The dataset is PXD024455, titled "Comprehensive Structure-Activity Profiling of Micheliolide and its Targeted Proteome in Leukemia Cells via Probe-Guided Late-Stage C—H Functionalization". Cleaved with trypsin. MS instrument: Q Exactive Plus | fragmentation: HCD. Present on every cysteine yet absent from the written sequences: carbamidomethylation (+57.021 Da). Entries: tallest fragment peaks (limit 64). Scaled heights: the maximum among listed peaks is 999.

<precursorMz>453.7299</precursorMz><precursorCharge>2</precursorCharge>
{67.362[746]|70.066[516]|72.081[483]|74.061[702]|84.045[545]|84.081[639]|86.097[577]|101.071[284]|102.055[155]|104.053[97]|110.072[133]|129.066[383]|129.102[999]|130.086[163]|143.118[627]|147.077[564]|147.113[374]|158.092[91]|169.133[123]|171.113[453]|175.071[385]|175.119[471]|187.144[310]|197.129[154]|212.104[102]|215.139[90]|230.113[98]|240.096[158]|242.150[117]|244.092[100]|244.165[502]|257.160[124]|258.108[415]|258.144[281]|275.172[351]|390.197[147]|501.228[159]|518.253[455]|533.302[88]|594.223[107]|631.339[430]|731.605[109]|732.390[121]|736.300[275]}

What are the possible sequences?
SSTIQDQK (secure, 99%)

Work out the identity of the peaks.
mz,ion
74.061,Imm-T
84.045,Imm-Q-NH3
84.081,Imm-K-NH3
86.097,Imm-L/I
101.071,Imm-Q
129.102,y1-H2O
130.086,y1-NH3
147.077,a2
147.113,y1
175.071,b2
257.160,y2-H2O
258.108,b3-H2O
258.144,y2-NH3
275.172,y2
390.197,y3
501.228,y4-NH3
518.253,y4
631.339,y5
732.390,y6

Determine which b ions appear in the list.
b2.